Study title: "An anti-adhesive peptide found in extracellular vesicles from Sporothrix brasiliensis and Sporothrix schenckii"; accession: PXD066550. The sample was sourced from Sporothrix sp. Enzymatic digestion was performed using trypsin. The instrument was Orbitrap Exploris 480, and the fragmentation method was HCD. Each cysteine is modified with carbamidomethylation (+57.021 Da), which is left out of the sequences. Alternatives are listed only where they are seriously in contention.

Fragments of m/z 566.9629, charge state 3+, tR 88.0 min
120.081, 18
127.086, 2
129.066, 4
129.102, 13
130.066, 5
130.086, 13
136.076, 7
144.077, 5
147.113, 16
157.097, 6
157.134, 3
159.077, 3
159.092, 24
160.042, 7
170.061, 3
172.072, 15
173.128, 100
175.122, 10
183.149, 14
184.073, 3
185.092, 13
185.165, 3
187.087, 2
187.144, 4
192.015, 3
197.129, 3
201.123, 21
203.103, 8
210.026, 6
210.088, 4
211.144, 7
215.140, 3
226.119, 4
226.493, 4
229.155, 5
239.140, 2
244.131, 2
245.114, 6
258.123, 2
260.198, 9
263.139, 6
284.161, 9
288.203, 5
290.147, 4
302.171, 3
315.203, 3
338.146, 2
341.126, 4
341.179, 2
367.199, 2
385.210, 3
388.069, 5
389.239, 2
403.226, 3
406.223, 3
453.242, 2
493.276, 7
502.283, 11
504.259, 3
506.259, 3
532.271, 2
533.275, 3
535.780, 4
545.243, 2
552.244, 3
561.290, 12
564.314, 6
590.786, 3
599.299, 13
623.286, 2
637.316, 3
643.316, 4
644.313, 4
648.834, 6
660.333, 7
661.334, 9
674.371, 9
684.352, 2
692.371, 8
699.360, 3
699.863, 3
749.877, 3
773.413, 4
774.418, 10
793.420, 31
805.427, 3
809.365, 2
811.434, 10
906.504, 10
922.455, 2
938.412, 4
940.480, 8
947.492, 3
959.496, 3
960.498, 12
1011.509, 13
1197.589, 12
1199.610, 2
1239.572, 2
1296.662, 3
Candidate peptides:
* SLTTVWAEHLGDELK, 99%
Chemical formula: C76H119N19O25; Calculated monoisotopic mass: 1697.8625 Da; Backbone bonds with an ion: 13 of 14; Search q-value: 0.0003; Neutral mass: 1697.867 Da
Matched peaks:
y(1)-H2O+ 129.102
y(1)-NH3+ 130.086
y(1)+ 147.113
W immonium 159.092
a(2)+ 173.128
internal-TT-H2O 185.092
internal-LT-CO 187.144
internal-LT-H2O 197.129
b(2)+ 201.123
internal-TT 203.103
internal-LT 215.140
internal-WA 258.123
y(2)+ 260.198
b(3)-H2O+ 284.161
b(3)+ 302.171
internal-AEH 338.146
b(4)-H2O+ 385.210
y(3)+ 389.239
b(4)+ 403.226
y(7)++ 406.223
b(5)+ 502.283
y(4)+ 504.259
y(9)++ 506.259
y(5)+ 561.290
y(10)-NH3++ 590.786
y(10)++ 599.299
y(11)++ 648.834
y(6)+ 674.371
y(12)++ 699.360
y(12)++ 13C 699.863
y(13)++ 749.877
y(7)-H2O+ 793.420
y(7)+ 811.434
y(8)-H2O+ 922.455
y(8)+ 940.480
y(9)+ 1011.509
y(10)+ 1197.589
y(11)+ 1296.662